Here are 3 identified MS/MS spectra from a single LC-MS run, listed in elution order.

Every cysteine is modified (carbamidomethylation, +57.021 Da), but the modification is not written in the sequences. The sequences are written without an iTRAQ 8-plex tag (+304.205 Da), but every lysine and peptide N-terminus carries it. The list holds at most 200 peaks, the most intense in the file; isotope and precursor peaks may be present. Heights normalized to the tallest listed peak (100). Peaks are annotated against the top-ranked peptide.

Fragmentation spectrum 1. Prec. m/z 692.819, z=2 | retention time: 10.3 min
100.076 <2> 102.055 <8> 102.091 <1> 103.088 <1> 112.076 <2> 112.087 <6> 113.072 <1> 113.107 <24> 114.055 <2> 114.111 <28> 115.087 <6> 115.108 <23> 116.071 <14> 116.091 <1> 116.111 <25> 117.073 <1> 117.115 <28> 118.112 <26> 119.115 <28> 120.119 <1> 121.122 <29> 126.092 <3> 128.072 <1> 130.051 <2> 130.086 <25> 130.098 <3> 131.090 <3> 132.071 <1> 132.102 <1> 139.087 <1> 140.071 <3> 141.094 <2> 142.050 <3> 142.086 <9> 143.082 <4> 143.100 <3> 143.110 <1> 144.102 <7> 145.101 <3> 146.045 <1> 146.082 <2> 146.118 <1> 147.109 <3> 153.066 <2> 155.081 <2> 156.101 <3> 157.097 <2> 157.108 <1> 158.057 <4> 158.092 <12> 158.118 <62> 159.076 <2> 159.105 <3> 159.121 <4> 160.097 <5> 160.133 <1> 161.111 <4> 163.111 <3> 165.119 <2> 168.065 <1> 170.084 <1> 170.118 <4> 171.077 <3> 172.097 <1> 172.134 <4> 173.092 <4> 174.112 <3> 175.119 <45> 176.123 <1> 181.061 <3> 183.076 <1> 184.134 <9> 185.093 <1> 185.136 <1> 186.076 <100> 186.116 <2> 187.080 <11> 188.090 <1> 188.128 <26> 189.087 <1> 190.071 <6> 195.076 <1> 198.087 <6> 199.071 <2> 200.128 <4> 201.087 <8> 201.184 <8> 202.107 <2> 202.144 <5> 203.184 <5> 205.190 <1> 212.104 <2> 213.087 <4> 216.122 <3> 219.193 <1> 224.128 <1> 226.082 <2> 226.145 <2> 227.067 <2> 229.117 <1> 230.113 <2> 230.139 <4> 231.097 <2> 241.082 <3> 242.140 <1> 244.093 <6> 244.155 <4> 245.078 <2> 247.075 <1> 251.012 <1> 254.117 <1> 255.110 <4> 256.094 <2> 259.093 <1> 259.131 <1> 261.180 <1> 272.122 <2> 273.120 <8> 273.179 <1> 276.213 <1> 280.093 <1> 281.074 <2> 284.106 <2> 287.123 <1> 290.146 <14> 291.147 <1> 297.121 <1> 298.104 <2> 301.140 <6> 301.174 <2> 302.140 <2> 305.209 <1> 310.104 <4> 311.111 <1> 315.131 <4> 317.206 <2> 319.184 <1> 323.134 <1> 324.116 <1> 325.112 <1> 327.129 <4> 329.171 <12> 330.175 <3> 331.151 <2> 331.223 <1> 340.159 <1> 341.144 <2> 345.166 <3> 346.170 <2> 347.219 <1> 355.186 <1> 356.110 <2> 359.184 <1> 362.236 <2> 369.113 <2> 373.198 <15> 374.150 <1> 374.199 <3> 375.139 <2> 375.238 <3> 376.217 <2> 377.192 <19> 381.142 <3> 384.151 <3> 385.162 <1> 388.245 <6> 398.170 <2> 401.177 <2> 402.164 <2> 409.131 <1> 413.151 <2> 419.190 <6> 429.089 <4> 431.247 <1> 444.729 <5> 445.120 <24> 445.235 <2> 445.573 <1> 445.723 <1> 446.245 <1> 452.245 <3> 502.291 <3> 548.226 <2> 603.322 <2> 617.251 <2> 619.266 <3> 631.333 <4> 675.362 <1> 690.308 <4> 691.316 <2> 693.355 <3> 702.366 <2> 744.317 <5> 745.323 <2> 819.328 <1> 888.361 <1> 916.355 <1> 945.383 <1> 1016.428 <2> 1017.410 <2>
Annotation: 102.055 immonium E | 112.087 immonium R-NH3 | 113.107 reporter ion | 114.111 reporter ion | 115.108 reporter ion | 116.111 reporter ion | 117.115 reporter ion | 118.112 reporter ion | 119.115 reporter ion | 120.119 reporter ion | 121.122 reporter ion | 157.108 y1-H2O | 158.092 y1-NH3 | 175.119 y1 | 176.123 y1 isotope | 273.120 y2-NH3 | 290.146 y2 | 291.147 y2 isotope | 301.140 y5-H2O^2 | 305.209 cleaved tag | 401.177 y3-H2O | 402.164 y3-NH3 | 419.190 y3 | 452.245 b1 | 502.291 b2-CH4SO | 548.226 y4 | 619.266 y5 | 631.333 b3-CH4SO | 690.308 y6 | 691.316 y6 isotope | 702.366 b4-CH4SO | 916.355 y8-NH3
Possible peptides:
1) M[+15.9949]NEAAEEDR, fairly confident, 90%
Elemental formula: C47[13C]7H89N16[15N]O23S | Explained intensity: 33% | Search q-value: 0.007

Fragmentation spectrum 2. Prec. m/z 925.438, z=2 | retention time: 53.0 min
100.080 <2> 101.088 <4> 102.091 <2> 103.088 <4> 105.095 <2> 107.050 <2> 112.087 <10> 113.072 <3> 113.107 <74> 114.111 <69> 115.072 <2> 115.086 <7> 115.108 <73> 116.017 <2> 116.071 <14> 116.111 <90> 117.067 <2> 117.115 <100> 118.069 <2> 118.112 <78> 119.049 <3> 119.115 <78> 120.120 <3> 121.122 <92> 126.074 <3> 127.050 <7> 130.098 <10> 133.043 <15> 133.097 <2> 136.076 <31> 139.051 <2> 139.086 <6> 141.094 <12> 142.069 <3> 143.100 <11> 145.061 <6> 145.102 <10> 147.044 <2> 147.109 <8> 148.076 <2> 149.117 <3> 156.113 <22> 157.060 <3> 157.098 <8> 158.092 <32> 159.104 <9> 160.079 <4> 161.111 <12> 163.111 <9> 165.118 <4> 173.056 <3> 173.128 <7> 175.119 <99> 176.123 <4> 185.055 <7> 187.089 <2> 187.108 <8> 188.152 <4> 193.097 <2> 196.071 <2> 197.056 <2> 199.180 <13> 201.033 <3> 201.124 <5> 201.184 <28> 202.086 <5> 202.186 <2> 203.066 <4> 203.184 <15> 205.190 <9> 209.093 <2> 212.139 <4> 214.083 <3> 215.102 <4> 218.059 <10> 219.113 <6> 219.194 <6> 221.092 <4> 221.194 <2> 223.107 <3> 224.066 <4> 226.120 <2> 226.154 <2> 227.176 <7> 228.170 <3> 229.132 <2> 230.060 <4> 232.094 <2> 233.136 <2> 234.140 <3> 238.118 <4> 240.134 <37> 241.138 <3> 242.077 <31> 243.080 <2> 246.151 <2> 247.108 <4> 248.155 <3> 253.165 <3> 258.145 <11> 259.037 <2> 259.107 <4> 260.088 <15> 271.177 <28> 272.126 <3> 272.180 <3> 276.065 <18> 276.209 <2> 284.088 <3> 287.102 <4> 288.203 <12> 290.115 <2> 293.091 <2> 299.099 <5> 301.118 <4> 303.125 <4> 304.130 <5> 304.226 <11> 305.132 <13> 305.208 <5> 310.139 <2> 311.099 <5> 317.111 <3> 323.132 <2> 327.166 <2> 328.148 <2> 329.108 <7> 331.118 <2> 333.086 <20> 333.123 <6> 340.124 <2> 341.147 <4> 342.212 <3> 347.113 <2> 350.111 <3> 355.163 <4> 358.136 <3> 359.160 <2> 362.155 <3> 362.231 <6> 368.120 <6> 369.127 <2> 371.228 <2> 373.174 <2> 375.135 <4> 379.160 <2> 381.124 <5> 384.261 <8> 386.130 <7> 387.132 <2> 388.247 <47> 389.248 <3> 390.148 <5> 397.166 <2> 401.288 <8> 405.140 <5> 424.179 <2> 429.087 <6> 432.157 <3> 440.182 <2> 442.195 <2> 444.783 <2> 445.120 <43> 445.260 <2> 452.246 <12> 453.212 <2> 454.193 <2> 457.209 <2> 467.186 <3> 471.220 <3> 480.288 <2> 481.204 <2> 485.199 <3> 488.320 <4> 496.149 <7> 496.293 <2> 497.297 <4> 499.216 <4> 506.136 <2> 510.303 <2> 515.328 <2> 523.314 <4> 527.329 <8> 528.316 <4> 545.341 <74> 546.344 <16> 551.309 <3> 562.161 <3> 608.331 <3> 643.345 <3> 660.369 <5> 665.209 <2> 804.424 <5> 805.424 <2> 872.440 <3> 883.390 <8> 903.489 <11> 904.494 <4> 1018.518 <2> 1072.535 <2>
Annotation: 112.087 immonium R-NH3 | 113.107 reporter ion | 114.111 reporter ion | 115.108 reporter ion | 116.111 reporter ion | 117.115 reporter ion | 118.112 reporter ion | 119.115 reporter ion | 120.120 reporter ion | 121.122 reporter ion | 133.043 immonium C(cam) | 136.076 immonium Y | 158.092 y1-NH3 | 175.119 y1 | 176.123 y1 isotope | 240.134 internal-GSL-H2O | 241.138 internal-GSL-H2O isotope | 242.077 internal-GSD-H2O | 243.080 internal-GSD-H2O isotope | 258.145 internal-GSL | 260.088 internal-GSD | 271.177 y2-NH3 | 272.126 internal-DVG | 272.180 y2-NH3 isotope | 288.203 y2 | 305.208 cleaved tag | 317.111 internal-GSDG | 333.086 internal-GCD | 359.160 internal-DVGS | 371.228 internal-GSLL | 373.174 internal-DGSL | 375.135 internal-CDV | 381.124 internal-YGC | 384.261 y3-NH3 | 401.288 y3 | 432.157 internal-GCDV | 452.246 b1 | 488.320 y4 | 496.149 internal-YGCD | 527.329 y5-H2O | 528.316 y5-NH3 | 545.341 y5 | 546.344 y5 isotope | 551.309 b2-CH4SO | 608.331 b3-CH4SO | 643.345 y6-NH3 | 660.369 y6 | 804.424 y8 | 805.424 y8 isotope | 883.390 b5-CH4SO | 903.489 y9 | 904.494 y9 isotope | 1018.518 y10
Possible peptides:
1) M[+15.9949]YGCDVGSDGSLLR, confident, 99%
Elemental formula: C69[13C]7H124N21[15N]O27S2 | Explained intensity: 62% | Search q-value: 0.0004

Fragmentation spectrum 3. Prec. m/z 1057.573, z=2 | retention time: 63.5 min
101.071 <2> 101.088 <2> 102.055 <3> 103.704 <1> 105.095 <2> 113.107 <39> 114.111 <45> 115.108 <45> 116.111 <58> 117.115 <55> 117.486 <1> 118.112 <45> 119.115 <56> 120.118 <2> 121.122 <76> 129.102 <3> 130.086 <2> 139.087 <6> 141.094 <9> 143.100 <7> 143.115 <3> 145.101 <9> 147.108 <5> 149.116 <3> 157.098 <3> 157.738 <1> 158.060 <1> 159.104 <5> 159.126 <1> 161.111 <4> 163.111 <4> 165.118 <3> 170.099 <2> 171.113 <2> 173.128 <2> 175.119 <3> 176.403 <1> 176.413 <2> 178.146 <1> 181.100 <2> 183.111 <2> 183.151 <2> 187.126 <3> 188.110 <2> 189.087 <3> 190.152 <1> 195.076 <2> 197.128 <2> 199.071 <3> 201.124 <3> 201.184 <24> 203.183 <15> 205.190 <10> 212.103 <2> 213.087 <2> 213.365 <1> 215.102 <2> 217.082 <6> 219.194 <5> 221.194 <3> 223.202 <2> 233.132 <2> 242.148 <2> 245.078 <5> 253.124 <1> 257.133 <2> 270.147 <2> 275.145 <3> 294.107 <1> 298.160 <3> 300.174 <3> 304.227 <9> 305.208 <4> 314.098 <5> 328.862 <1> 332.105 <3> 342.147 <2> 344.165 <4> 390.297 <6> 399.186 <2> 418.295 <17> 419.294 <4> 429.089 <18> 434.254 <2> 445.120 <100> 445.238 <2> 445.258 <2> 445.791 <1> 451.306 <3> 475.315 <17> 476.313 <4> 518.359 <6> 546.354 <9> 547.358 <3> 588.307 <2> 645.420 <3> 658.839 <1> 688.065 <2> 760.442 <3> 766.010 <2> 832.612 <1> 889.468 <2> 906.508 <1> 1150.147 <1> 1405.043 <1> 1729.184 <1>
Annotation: 101.071 immonium Q | 102.055 immonium E | 113.107 reporter ion | 114.111 reporter ion | 115.108 reporter ion | 116.111 reporter ion | 117.115 reporter ion | 118.112 reporter ion | 119.115 reporter ion | 120.118 reporter ion | 121.122 reporter ion | 305.208 cleaved tag | 390.297 a1 | 418.295 b1 | 419.294 b1 isotope | 451.306 y1 | 475.315 b2 | 476.313 b2 isotope | 518.359 a3 | 546.354 b3 | 547.358 b3 isotope | 645.420 b4 | 760.442 b5 | 889.468 b6
Possible peptides:
1) LGAVDESLSEETQK, fairly confident, 90%
Elemental formula: C76[13C]14H152N22[15N]2O33 | Explained intensity: 57% | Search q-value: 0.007

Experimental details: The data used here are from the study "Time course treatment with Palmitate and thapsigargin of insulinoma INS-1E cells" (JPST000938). Species of origin: Rattus rattus. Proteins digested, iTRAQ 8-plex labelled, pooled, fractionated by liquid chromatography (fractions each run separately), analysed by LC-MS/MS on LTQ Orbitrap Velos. Recorded for this sample: material: INS-1E insulinoma cells; strain: INS-1E. Peptides were produced with trypsin as the protease. Fragmentation: HCD; instrument: LTQ Orbitrap Velos.